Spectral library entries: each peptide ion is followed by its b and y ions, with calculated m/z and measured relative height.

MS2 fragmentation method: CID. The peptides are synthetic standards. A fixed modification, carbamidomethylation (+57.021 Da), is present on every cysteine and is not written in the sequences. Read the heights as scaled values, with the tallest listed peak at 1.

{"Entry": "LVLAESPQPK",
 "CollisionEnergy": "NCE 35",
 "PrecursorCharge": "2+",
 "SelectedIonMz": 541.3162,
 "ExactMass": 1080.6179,
 "mz": [213.1598,244.1656,326.2438,397.2809,435.2400,469.2769,484.7742,526.3235,556.3090,613.3555,685.3515,756.3887,838.4669,869.4727],
 "y": [0.28,0.08,0.15,0.14,0.40,0.14,0.02,0.14,0.26,0.09,0.35,0.40,0.13,1.00],
 "assignment": ["b2","y2","b3","b4","y8²⁺","y4","y9²⁺","b5","y5","b6","y6","y7","b8","y8"]}

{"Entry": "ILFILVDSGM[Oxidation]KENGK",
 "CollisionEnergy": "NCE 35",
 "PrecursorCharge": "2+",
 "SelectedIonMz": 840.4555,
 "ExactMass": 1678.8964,
 "mz": [318.1772,374.2438,433.7055,447.2198,487.3279,491.2189,540.7531,575.3148,597.2952,600.4119,617.3492,653.8372,681.8705,699.4803,722.3502,727.3714,738.8920,767.4027,779.3716,783.9135,814.5073,866.4036,901.5393,958.5608,981.4306,1080.4990,1105.5962,1193.5830,1233.6912,1306.6671,1362.7338,1453.7356,1476.7767,1533.7981],
 "y": [0.14,0.46,0.03,0.14,0.46,0.03,0.14,0.20,0.14,0.37,0.03,0.23,0.17,0.29,0.11,0.51,0.14,0.29,0.37,0.17,0.46,0.86,0.11,0.06,0.91,1.00,0.09,0.54,0.06,0.14,0.29,0.11,0.11,0.11],
 "assignment": ["y3","b3","y8²⁺","y4","b4","y9²⁺","y10²⁺","y5","y11²⁺","b5","b11²⁺","y12²⁺","b12²⁺","b6","y6","y13²⁺","b13²⁺","b14²⁺","y7","y14²⁺","b7","y8","b8","b9","y9","y10","b10","y11","b11","y12","b12","y13","b13","b14"]}

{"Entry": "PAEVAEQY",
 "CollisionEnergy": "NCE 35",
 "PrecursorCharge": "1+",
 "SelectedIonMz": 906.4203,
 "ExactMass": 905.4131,
 "mz": [298.1397,310.1397,397.2082,439.1823,468.2453,510.2195,597.2878,609.2878,725.3464,738.3304],
 "y": [0.22,0.04,0.34,0.02,0.29,0.05,0.78,0.10,1.00,0.05],
 "assignment": ["b3","y2","b4","y3","b5","y4","b6","y5","b7","y6"]}

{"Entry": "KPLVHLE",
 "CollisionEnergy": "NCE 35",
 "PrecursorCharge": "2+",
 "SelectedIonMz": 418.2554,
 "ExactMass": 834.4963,
 "mz": [148.0604,226.1550,249.1396,261.1445,288.1868,339.2391,344.7289,354.2080,398.2034,438.3075,497.2718,575.3664,610.3559,688.4504,707.4086],
 "y": [0.21,0.06,0.01,0.51,0.22,0.04,0.63,0.44,0.24,0.11,0.08,0.91,0.12,0.38,1.00],
 "assignment": ["y1","b2","y4²⁺","y2","b5²⁺","b3","b6²⁺","y6²⁺","y3","b4","y4","b5","y5","b6","y6"]}

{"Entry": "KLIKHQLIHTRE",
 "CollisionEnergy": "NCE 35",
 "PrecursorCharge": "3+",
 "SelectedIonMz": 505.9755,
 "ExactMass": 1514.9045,
 "mz": [242.1863,271.6377,304.1616,328.1797,355.2704,374.7451,384.7218,405.2092,431.2871,448.7511,483.3653,487.8291,517.2805,542.2681,556.3586,581.3280,620.4243,637.8701,655.3522,684.9330,694.4120,748.4828,768.4363,861.5669,896.4948,974.6509,1033.5537],
 "y": [0.04,0.07,0.01,0.02,0.04,0.04,0.02,0.09,0.20,0.06,0.05,0.20,0.19,0.36,0.03,0.10,0.07,0.33,0.21,0.02,1.00,0.01,0.10,0.01,0.04,0.02,0.04],
 "assignment": ["b2","y4²⁺","y2","y5²⁺","b3","b6²⁺","y6²⁺","y3","b7²⁺","y7²⁺","b4","b8²⁺","y8²⁺","y4","b9²⁺","y9²⁺","b5","y10²⁺","y5","b11²⁺","y11²⁺","b6","y6","b7","y7","b8","y8"]}